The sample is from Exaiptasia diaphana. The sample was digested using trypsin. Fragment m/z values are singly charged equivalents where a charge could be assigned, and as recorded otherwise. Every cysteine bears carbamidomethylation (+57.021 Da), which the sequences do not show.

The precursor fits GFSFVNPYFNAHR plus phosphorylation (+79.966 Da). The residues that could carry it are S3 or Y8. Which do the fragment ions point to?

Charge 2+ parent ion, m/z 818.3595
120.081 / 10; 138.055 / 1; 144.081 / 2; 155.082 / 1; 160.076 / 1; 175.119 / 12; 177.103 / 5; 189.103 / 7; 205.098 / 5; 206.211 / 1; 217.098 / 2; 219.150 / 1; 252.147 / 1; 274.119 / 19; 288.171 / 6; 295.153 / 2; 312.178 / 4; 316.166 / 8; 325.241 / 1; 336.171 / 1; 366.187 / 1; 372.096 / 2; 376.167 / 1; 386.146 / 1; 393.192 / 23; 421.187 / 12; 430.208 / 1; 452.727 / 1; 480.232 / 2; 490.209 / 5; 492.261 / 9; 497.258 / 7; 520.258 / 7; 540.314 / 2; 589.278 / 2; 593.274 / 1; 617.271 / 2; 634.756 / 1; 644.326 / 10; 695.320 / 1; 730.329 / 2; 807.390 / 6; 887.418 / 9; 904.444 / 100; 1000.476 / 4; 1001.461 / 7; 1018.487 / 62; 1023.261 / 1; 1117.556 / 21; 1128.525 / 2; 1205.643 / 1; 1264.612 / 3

Site = S3; peptide = GFS[Phospho]FVNPYFNAHR. Fits S3, not Y8: y7 at 904.444, y8 at 1018.487 and y9 at 1117.556.

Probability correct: 99%
Marked peaks: 175.119 -> y1, 312.178 -> y2, 497.258 -> y4, 644.326 -> y5, 807.390 -> y6, 904.444 -> y7, 452.727 -> y7 2+, 1018.487 -> y8, 1117.556 -> y9, 1264.612 -> y10, 205.098 -> b2, 372.096 -> b3, 295.153 -> y2-NH3, 366.187 -> y3-NH3, 480.232 -> y4-NH3, 887.418 -> y7-NH3, 1001.461 -> y8-NH3, 274.119 -> b3-H3PO4, 421.187 -> b4-H3PO4, 520.258 -> b5-H3PO4, 177.103 -> a2, 593.274 -> internal PYFNA, 730.329 -> internal PYFNAH, 120.081 -> imm F